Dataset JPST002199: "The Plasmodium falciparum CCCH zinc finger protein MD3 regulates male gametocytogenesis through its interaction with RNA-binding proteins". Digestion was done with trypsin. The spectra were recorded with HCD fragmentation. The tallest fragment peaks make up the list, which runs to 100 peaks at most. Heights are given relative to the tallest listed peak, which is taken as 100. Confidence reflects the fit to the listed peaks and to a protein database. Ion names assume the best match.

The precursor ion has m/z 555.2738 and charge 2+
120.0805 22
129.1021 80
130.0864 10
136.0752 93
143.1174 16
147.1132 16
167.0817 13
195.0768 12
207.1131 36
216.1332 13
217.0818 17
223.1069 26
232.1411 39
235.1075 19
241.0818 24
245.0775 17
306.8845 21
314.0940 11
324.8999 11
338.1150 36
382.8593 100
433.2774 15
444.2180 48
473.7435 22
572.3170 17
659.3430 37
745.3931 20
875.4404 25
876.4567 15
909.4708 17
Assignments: 232.1411 -> y2 +GR, 444.2180 -> y4 +PD, 572.3170 -> y5 +K, 659.3430 -> y6 +S, 875.4404 -> y8 +CL, 473.7435 -> y9(2+) +A, 235.1075 -> b2 +YA, 338.1150 -> b3 +C, 207.1131 -> a2, 216.1332 -> internal SK, 136.0752 -> immonium Y
Candidate: YACLSKPDGR
Estimated probability: 0.99
Not ruled out: n/a
Mods: none | Theoretical neutral mass: 1108.5335 Da | Precursor mass error: -0.4 ppm | Measured neutral mass: 1108.533 Da